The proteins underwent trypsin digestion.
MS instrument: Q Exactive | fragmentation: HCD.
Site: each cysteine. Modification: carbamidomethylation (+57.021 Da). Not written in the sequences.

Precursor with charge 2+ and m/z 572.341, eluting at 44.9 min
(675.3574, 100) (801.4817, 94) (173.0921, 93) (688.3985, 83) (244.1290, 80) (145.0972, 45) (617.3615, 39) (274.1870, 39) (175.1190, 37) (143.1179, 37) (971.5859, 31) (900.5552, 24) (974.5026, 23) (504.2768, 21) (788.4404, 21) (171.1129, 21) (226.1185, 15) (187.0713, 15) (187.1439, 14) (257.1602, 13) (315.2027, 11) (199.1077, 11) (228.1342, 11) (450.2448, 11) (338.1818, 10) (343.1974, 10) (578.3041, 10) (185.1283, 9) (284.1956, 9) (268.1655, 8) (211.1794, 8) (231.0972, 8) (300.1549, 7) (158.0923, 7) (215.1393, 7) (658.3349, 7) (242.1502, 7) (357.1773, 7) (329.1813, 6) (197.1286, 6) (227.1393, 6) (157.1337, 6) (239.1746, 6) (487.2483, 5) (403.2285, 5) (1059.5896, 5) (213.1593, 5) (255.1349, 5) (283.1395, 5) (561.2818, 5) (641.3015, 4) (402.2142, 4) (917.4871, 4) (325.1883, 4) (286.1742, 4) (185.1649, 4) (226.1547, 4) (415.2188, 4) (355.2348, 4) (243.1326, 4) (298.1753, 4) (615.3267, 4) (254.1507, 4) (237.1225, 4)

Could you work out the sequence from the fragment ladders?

Converting the precursor at m/z 572.341 (2+) to neutral mass gives 1142.667 Da.

y ladder, read from the C-terminal end, beginning with water plus a proton (19.018):
y1 175.1190: +156.1012 = R
y2 274.1870: +99.0680 = V
y3 403.2285: +129.0415 = E
y4 504.2768: +101.0483 = T
y5 617.3615: +113.0847 = L/I
y6 688.3985: +71.0370 = A
y7 801.4817: +113.0832 = L/I
y8 900.5552: +99.0735 = V
y9 971.5859: +71.0307 = A
End of the y ladder to MH+: 172.09 = maybe A + T; order not shown

b ladder (N-terminus first), start = proton (1.007):
b2 173.0921: +172.0848 = maybe A + T; order not shown
b3 244.1290: +71.0369 = A
b4 343.1974: +99.0684 = V

These steps get as far as <gap 172.0848>AVLALTEVR, leaving the gaps open. Any L could be I.

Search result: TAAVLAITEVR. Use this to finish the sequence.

TA weighs 172.085, for the gap of 172.0848.
Calculated mass 1142.666 Da; observed 1142.667 Da.

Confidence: firm, 99%
Fragment annotation: 175.1190 y1 +R; 274.1870 y2 +V; 403.2285 y3 +E; 504.2768 y4 +T; 617.3615 y5 +I; 688.3985 y6 +A; 801.4817 y7 +L; 900.5552 y8 +V; 971.5859 y9 +A; 173.0921 b2 +TA; 244.1290 b3 +A; 343.1974 b4 +V; 158.0923 y1-NH3; 257.1602 y2-NH3; 487.2483 y4-NH3; 226.1185 b3-H2O; 325.1883 b4-H2O; 145.0972 a2; 315.2027 a4; 143.1179 internal-AV-CO; 157.1337 internal-LA-CO; 171.1129 internal-AV; 185.1283 internal-LA; 185.1649 internal-VL-CO; 187.1439 internal-IT-CO; 197.1286 internal-IT-H2O; 213.1593 internal-VL; 215.1393 internal-IT; 231.0972 internal-TE; 242.1502 internal-AAV; 268.1655 internal-AIT-H2O; 284.1956 internal-AVL; 286.1742 internal-AIT; 355.2348 internal-AAVL; 415.2188 internal-AITE